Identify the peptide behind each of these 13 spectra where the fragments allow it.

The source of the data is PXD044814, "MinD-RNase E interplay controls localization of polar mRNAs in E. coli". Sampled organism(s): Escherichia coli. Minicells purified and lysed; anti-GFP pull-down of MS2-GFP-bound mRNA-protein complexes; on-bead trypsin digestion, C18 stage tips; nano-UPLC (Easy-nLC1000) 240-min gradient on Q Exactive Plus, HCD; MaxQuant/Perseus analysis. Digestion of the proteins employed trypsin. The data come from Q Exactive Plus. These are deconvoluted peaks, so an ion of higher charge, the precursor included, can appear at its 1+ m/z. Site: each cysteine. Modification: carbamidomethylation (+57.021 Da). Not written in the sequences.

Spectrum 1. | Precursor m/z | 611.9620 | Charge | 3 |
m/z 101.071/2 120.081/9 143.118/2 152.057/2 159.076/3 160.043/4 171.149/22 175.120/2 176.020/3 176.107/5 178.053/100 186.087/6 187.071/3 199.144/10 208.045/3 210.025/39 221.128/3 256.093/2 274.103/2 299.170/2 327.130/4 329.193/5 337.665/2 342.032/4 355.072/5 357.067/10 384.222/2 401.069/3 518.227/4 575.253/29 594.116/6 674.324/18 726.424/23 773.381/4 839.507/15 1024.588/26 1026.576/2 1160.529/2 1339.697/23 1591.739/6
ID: GESAPTTAFGAAVVGGDNGR
Probability: 0.90
Source protein: Outer membrane protein assembly factor BamB (bamB, P77774)
Position in protein: 196-215
Protein's organism: Escherichia coli
Measured neutral mass: 1832.864 Da
Marked peaks:
m/z 101.071/2(?) 120.081/9(imm(F)) 143.118/2(?) 152.057/2(?) 159.076/3(a2) 160.043/4(?) 171.149/22(?) 175.120/2(y1) 176.020/3(?) 176.107/5(?) 178.053/100(?) 186.087/6(?) 187.071/3(b2) 199.144/10(?) 208.045/3(?) 210.025/39(?) 221.128/3(?) 256.093/2(b3-18) 274.103/2(b3) 299.170/2(?) 327.130/4(b4-18) 329.193/5(?) 337.665/2(y7(2+)) 342.032/4(?) 355.072/5(?) 357.067/10(?) 384.222/2(?) 401.069/3(?) 518.227/4(y5) 575.253/29(y6) 594.116/6(?) 674.324/18(y7) 726.424/23(?) 773.381/4(y8) 839.507/15(?) 1024.588/26(?) 1026.576/2(?) 1160.529/2(?) 1339.697/23(?) 1591.739/6(?)

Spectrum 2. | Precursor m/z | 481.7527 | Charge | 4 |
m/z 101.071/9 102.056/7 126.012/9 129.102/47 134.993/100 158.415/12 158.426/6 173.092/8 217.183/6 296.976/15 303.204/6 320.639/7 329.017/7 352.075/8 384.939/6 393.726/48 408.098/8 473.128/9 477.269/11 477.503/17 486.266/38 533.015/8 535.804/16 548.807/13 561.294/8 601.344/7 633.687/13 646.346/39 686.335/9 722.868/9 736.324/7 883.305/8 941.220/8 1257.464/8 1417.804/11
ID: QTLHSDATVGQPKVESAR
Probability: 0.90
Source protein: Molybdopterin-synthase adenylyltransferase (moeB, P12282)
Position in protein: 74-91
Protein's organism: Escherichia coli
Measured neutral mass: 1922.982 Da
Marked peaks:
m/z 101.071/9(a1) 102.056/7(imm(E)) 126.012/9(?) 129.102/47(?) 134.993/100(?) 158.415/12(?) 158.426/6(?) 173.092/8(?) 217.183/6(?) 296.976/15(?) 303.204/6(?) 320.639/7(?) 329.017/7(?) 352.075/8(?) 384.939/6(?) 393.726/48(y7(2+)) 408.098/8(?) 473.128/9(?) 477.269/11(y9-18(2+)) 477.503/17(p-17(4+)) 486.266/38(y9(2+)) 533.015/8(?) 535.804/16(y10(2+)) 548.807/13(?) 561.294/8(y5) 601.344/7(?) 633.687/13(?) 646.346/39(?) 686.335/9(?) 722.868/9(y14(2+)) 736.324/7(b7-17) 883.305/8(?) 941.220/8(?) 1257.464/8(?) 1417.804/11(?)

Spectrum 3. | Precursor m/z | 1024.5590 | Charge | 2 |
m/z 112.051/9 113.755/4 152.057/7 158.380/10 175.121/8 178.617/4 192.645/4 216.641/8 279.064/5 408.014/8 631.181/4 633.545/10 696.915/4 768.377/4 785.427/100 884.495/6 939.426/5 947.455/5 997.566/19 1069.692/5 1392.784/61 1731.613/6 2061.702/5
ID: LEEGLNPNAILVPQQGVTR
Probability: 0.90
Source protein: Multidrug efflux pump subunit AcrA (acrA, P0AE07)
Position in protein: 297-315
Protein's organism: Escherichia coli
Measured neutral mass: 2047.103 Da
Marked peaks:
m/z 112.051/9(?) 113.755/4(?) 152.057/7(?) 158.380/10(?) 175.121/8(y1) 178.617/4(?) 192.645/4(?) 216.641/8(?) 279.064/5(?) 408.014/8(?) 631.181/4(?) 633.545/10(?) 696.915/4(y13(2+)) 768.377/4(?) 785.427/100(y7) 884.495/6(y8) 939.426/5(?) 947.455/5(?) 997.566/19(y9) 1069.692/5(?) 1392.784/61(y13) 1731.613/6(?) 2061.702/5(?)

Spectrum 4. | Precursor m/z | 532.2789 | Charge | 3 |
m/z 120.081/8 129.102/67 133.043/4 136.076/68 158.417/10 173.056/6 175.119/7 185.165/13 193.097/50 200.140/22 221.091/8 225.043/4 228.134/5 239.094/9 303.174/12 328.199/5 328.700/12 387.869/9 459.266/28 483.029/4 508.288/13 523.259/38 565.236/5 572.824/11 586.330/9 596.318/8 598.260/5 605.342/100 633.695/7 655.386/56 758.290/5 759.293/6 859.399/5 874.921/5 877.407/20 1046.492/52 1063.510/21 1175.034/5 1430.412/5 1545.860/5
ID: GYETPKSNLPSVFR
Probability: 0.90
Source protein: Glucans biosynthesis protein G (mdoG, P33136)
Position in protein: 39-52
Protein's organism: Escherichia coli
Measured neutral mass: 1593.815 Da
Marked peaks:
m/z 120.081/8(imm(F)) 129.102/67(?) 133.043/4(?) 136.076/68(imm(Y)) 158.417/10(?) 173.056/6(?) 175.119/7(y1) 185.165/13(?) 193.097/50(a2) 200.140/22(int. NL-28) 221.091/8(b2) 225.043/4(?) 228.134/5(int. NL) 239.094/9(?) 303.174/12(y5(2+)) 328.199/5(?) 328.700/12(?) 387.869/9(?) 459.266/28(?) 483.029/4(?) 508.288/13(y4) 523.259/38(?) 565.236/5(?) 572.824/11(y10(2+)) 586.330/9(?) 596.318/8(?) 598.260/5(?) 605.342/100(y5) 633.695/7(?) 655.386/56(?) 758.290/5(?) 759.293/6(?) 859.399/5(b8-18) 874.921/5(?) 877.407/20(b8) 1046.492/52(?) 1063.510/21(?) 1175.034/5(?) 1430.412/5(?) 1545.860/5(?)

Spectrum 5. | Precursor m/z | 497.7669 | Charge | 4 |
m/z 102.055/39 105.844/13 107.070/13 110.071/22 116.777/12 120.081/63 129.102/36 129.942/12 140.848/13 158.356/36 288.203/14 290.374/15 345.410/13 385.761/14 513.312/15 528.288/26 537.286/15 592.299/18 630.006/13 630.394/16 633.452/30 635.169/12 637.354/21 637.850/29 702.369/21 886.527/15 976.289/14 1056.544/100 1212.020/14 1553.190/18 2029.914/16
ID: KLNTEETVQEWVDKIR
Probability: 0.90
Source protein: Tyrosine--tRNA ligase (tyrS, P0AGK0)
Position in protein: 90-105
Protein's organism: Escherichia coli
Measured neutral mass: 1987.038 Da
Marked peaks:
m/z 102.055/39(imm(E)) 105.844/13(?) 107.070/13(?) 110.071/22(?) 116.777/12(?) 120.081/63(?) 129.102/36(?) 129.942/12(?) 140.848/13(?) 158.356/36(?) 288.203/14(y2) 290.374/15(?) 345.410/13(?) 385.761/14(?) 513.312/15(y4-18) 528.288/26(y8-18(2+)) 537.286/15(y8(2+)) 592.299/18(?) 630.006/13(?) 630.394/16(y5) 633.452/30(?) 635.169/12(?) 637.354/21(y10(2+)) 637.850/29(y10(2+) isotope) 702.369/21(?) 886.527/15(?) 976.289/14(?) 1056.544/100(y8-17) 1212.020/14(?) 1553.190/18(?) 2029.914/16(?)

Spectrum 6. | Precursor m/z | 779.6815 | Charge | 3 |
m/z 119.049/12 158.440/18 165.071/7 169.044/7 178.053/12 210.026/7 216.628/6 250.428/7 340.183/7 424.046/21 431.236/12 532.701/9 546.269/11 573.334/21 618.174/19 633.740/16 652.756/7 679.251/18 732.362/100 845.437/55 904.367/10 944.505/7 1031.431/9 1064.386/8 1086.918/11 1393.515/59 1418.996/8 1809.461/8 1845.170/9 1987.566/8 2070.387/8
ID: MDM(+15.99)REPQCVDDVLSVDANAR
Probability: 0.60
Also possible: M(+15.99)DMREPQCVDDVLSVDANAR, probability 0.30
Same sequence; the site is what is uncertain.
Source protein: 1-deoxy-D-xylulose 5-phosphate reductoisomerase (dxr, P45568)
Position in protein: 367-386
Protein's organism: Escherichia coli
Measured neutral mass: 2336.023 Da
Marked peaks (best match):
m/z 119.049/12(?) 158.440/18(?) 165.071/7(?) 169.044/7(?) 178.053/12(?) 210.026/7(?) 216.628/6(?) 250.428/7(?) 340.183/7(?) 424.046/21(?) 431.236/12(y4) 532.701/9(b8(2+)) 546.269/11(y5) 573.334/21(?) 618.174/19(?) 633.740/16(?) 652.756/7(?) 679.251/18(b5) 732.362/100(y7) 845.437/55(y8) 904.367/10(b7) 944.505/7(y9) 1031.431/9(?) 1064.386/8(b8) 1086.918/11(?) 1393.515/59(b11) 1418.996/8(?) 1809.461/8(?) 1845.170/9(?) 1987.566/8(?) 2070.387/8(?)

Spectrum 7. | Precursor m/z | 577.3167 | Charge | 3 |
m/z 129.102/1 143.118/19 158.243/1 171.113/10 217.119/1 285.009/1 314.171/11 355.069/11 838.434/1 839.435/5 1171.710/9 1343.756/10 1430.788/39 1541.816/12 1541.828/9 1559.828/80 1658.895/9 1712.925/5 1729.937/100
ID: AVESGDKKPLRTWSR
Probability: 0.90
Source protein: Small ribosomal subunit protein uS19 (rpsS, P0A7U5)
Position in protein: 22-36
Protein's organism: Escherichia coli
Measured neutral mass: 1728.928 Da
Marked peaks:
m/z 129.102/1(?) 143.118/19(a2) 158.243/1(?) 171.113/10(b2) 217.119/1(?) 285.009/1(?) 314.171/11(?) 355.069/11(?) 838.434/1(?) 839.435/5(?) 1171.710/9(y9) 1343.756/10(y11) 1430.788/39(y12) 1541.816/12(y13-18) 1541.828/9(?) 1559.828/80(y13) 1658.895/9(y14) 1712.925/5(?) 1729.937/100(p)

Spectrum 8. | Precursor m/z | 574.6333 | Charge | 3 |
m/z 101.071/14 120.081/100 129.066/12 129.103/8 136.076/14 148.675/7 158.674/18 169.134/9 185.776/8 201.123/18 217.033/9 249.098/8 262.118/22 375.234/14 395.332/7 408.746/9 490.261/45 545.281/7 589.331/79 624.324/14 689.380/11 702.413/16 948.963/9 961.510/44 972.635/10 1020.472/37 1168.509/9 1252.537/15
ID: AGTDTRFAAEIVDISR
Probability: 0.90
Source protein: Exoribonuclease 2 (rnb, Q8X7D6)
Position in protein: 558-573
Protein's organism: Escherichia coli
Measured neutral mass: 1720.878 Da
Marked peaks:
m/z 101.071/14(a2) 120.081/100(imm(F)) 129.066/12(b2) 129.103/8(?) 136.076/14(?) 148.675/7(?) 158.674/18(?) 169.134/9(?) 185.776/8(?) 201.123/18(int. IS) 217.033/9(?) 249.098/8(?) 262.118/22(?) 375.234/14(y3) 395.332/7(?) 408.746/9(?) 490.261/45(y4) 545.281/7(?) 589.331/79(y5) 624.324/14(?) 689.380/11(y12(2+)) 702.413/16(y6) 948.963/9(?) 961.510/44(?) 972.635/10(?) 1020.472/37(b10) 1168.509/9(?) 1252.537/15(?)

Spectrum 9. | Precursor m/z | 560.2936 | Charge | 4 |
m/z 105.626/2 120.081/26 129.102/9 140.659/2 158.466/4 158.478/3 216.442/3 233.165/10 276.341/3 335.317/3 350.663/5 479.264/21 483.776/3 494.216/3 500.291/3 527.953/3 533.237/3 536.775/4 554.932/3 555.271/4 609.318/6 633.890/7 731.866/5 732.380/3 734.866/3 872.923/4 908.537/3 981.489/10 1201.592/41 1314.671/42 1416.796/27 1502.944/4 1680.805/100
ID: AKYIAETFLEDAREVNNVR
Probability: 0.60
Measured neutral mass: 2237.145 Da
Marked peaks:
m/z 105.626/2(?) 120.081/26(imm(F)) 129.102/9(?) 140.659/2(?) 158.466/4(?) 158.478/3(?) 216.442/3(?) 233.165/10(?) 276.341/3(?) 335.317/3(?) 350.663/5(?) 479.264/21(y8(2+)) 483.776/3(?) 494.216/3(?) 500.291/3(?) 527.953/3(?) 533.237/3(?) 536.775/4(y9(2+)) 554.932/3(?) 555.271/4(?) 609.318/6(?) 633.890/7(?) 731.866/5(?) 732.380/3(?) 734.866/3(?) 872.923/4(y15-18(2+)) 908.537/3(?) 981.489/10(?) 1201.592/41(y10) 1314.671/42(y11) 1416.796/27(?) 1502.944/4(?) 1680.805/100(?)

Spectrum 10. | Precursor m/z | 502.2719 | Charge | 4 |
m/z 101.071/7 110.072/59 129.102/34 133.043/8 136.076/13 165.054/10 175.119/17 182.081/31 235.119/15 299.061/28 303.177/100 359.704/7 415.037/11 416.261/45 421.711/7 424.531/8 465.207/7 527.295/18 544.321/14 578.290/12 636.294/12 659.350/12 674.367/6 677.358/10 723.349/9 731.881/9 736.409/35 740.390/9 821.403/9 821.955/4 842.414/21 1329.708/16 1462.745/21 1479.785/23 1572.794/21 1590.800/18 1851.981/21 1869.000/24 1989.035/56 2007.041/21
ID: MVNINQKGVFLMSQAVAR
Probability: 0.60
Measured neutral mass: 2005.058 Da
Marked peaks:
m/z 101.071/7(imm(Q)) 110.072/59(?) 129.102/34(?) 133.043/8(?) 136.076/13(?) 165.054/10(?) 175.119/17(y1) 182.081/31(?) 235.119/15(?) 299.061/28(?) 303.177/100(?) 359.704/7(?) 415.037/11(?) 416.261/45(y4) 421.711/7(?) 424.531/8(?) 465.207/7(?) 527.295/18(y5-17) 544.321/14(y5) 578.290/12(?) 636.294/12(?) 659.350/12(?) 674.367/6(?) 677.358/10(?) 723.349/9(?) 731.881/9(b13(2+)) 736.409/35(?) 740.390/9(?) 821.403/9(?) 821.955/4(?) 842.414/21(?) 1329.708/16(?) 1462.745/21(b13) 1479.785/23(?) 1572.794/21(b14-18) 1590.800/18(b14) 1851.981/21(?) 1869.000/24(?) 1989.035/56(?) 2007.041/21(?)

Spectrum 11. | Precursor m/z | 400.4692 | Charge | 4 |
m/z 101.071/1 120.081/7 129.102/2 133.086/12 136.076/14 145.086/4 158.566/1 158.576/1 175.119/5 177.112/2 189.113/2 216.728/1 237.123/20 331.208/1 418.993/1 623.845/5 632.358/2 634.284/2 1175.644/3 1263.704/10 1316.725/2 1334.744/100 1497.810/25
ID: TYAAGRIPGSFFRR
Probability: 0.90
Source protein: Polyribonucleotide nucleotidyltransferase (pnp, Q8X9M3)
Position in protein: 67-80
Protein's organism: Escherichia coli
Measured neutral mass: 1597.848 Da
Marked peaks:
m/z 101.071/1(?) 120.081/7(imm(F)) 129.102/2(?) 133.086/12(?) 136.076/14(imm(Y)) 145.086/4(?) 158.566/1(?) 158.576/1(?) 175.119/5(y1) 177.112/2(?) 189.113/2(?) 216.728/1(?) 237.123/20(a2) 331.208/1(?) 418.993/1(?) 623.845/5(y11-17(2+)) 632.358/2(y11(2+)) 634.284/2(?) 1175.644/3(y10-17) 1263.704/10(y11) 1316.725/2(y12-18) 1334.744/100(y12) 1497.810/25(y13)

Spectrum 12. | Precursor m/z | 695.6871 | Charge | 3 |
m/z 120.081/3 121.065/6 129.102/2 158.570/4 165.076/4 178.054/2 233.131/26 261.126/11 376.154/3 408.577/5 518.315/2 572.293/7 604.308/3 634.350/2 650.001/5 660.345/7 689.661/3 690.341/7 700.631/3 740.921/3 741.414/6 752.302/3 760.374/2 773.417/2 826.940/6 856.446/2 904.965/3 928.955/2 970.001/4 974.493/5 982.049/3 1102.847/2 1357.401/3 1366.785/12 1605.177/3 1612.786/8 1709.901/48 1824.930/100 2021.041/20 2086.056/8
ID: M(+15.99)LDGGDNPLRVQIGSNNIR
Probability: 0.90
Source protein: Beta sliding clamp (dnaN, P0A990)
Position in protein: 206-224
Protein's organism: Escherichia coli
Measured neutral mass: 2084.039 Da
Marked peaks:
m/z 120.081/3(?) 121.065/6(?) 129.102/2(?) 158.570/4(?) 165.076/4(?) 178.054/2(?) 233.131/26(a2) 261.126/11(b2) 376.154/3(b3) 408.577/5(?) 518.315/2(?) 572.293/7(?) 604.308/3(?) 634.350/2(?) 650.001/5(?) 660.345/7(y6) 689.661/3(?) 690.341/7(?) 700.631/3(?) 740.921/3(y13(2+)) 741.414/6(?) 752.302/3(?) 760.374/2(?) 773.417/2(y7) 826.940/6(y15(2+)) 856.446/2(?) 904.965/3(?) 928.955/2(?) 970.001/4(?) 974.493/5(?) 982.049/3(?) 1102.847/2(?) 1357.401/3(?) 1366.785/12(y12) 1605.177/3(?) 1612.786/8(?) 1709.901/48(y16) 1824.930/100(y17) 2021.041/20(?) 2086.056/8(?)

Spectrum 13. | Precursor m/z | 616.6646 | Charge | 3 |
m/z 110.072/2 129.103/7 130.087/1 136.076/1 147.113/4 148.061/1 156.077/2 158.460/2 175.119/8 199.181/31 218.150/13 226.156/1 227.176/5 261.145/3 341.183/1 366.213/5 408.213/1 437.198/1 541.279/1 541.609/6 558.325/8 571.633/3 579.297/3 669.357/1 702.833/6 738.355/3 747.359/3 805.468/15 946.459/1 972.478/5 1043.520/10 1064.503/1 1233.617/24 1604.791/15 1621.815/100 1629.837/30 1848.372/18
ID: LIPRGPGNPMEQPKDAK
Probability: 0.90
Source protein: Quinoprotein glucose dehydrogenase (gcd, P15877)
Position in protein: 617-633
Protein's organism: Escherichia coli
Measured neutral mass: 1846.972 Da
Marked peaks:
m/z 110.072/2(?) 129.103/7(y1-18) 130.087/1(y1-17) 136.076/1(?) 147.113/4(y1) 148.061/1(?) 156.077/2(?) 158.460/2(?) 175.119/8(?) 199.181/31(a2) 218.150/13(y2) 226.156/1(int. PK) 227.176/5(b2) 261.145/3(?) 341.183/1(int. PKD) 366.213/5(?) 408.213/1(y7(2+)) 437.198/1(?) 541.279/1(y15(3+)) 541.609/6(?) 558.325/8(y5) 571.633/3(?) 579.297/3(int. PRGPGN) 669.357/1(y6-17) 702.833/6(?) 738.355/3(?) 747.359/3(?) 805.468/15(b8) 946.459/1(y8) 972.478/5(?) 1043.520/10(y9) 1064.503/1(?) 1233.617/24(?) 1604.791/15(y15-17) 1621.815/100(y15) 1629.837/30(?) 1848.372/18(?)